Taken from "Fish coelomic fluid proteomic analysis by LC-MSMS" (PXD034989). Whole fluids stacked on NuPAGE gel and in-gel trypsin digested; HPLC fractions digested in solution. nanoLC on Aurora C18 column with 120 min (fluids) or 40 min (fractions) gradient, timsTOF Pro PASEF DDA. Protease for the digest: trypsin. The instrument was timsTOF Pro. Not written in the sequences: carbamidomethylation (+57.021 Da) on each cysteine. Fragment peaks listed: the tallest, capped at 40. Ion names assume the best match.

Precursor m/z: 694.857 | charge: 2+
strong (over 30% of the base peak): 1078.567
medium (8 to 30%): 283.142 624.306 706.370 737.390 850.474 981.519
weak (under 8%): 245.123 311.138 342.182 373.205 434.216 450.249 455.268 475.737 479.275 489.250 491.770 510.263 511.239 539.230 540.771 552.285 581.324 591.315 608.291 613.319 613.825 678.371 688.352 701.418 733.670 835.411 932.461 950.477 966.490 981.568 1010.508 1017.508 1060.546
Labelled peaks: 373.205 = y3 | 510.263 = y4 | 624.306 = y5 | 737.390 = y6 | 850.474 = y7 | 981.519 = y8 | 1078.567 = y9 | 613.319 = y10 2+ | 311.138 = b2 | 539.230 = b4 | 1060.546 = y9-H2O | 283.142 = a2 | 342.182 = int(PML) | 455.268 = int(PMLL) | 489.250 = int(FPML) | 706.370 = int(PMLLNH) | 613.825 = y10 2+ iso1
Leading candidate: YFPMLLNHPEK
Probability correct: 99%
Modified residues: none
Theoretical neutral mass: 1387.6958 Da
Backbone bonds with an ion: 8 of 10
Measured neutral mass: 1387.699 Da